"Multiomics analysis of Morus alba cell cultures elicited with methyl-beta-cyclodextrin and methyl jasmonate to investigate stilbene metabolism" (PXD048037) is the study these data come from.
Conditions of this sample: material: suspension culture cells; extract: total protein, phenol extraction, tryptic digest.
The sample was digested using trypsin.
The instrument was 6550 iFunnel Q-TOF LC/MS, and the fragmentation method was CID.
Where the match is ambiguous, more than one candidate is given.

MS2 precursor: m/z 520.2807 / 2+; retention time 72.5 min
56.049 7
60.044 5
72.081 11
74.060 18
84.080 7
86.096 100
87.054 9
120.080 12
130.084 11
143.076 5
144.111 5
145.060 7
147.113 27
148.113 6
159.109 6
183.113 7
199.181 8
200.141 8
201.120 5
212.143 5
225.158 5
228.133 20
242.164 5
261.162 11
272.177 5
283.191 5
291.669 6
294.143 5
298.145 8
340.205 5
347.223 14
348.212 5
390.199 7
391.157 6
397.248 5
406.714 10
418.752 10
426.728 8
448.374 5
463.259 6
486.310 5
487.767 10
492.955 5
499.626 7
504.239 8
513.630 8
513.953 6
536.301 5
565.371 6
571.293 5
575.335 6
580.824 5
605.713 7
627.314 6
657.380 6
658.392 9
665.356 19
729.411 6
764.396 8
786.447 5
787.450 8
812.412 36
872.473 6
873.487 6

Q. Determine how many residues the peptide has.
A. Residue count: 9.

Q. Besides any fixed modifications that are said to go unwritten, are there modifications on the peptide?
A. None.

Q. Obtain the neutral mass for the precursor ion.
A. 1038.547 Da, found by subtracting 1.00728 from the m/z and multiplying the difference by 2.

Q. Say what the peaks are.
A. y1 (147.113), y4 (536.301), y5 (665.356), y6 (812.412), y6^2 (406.714), y7^2 (463.259), b3 (228.133), b5 (504.239), b7 (764.396), y1-NH3 (130.084), a2 (87.054), a3 (200.141), internal LFE (390.199), K-NH3 immonium (84.080), L/I immonium (86.096), F immonium (120.080)

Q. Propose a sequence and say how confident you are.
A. {"GGLFEFIEK": "90%"}

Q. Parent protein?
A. ATP-dependent 6-phosphofructokinase (PFK, W9RMC9, Morus notabilis), residues 305 to 313.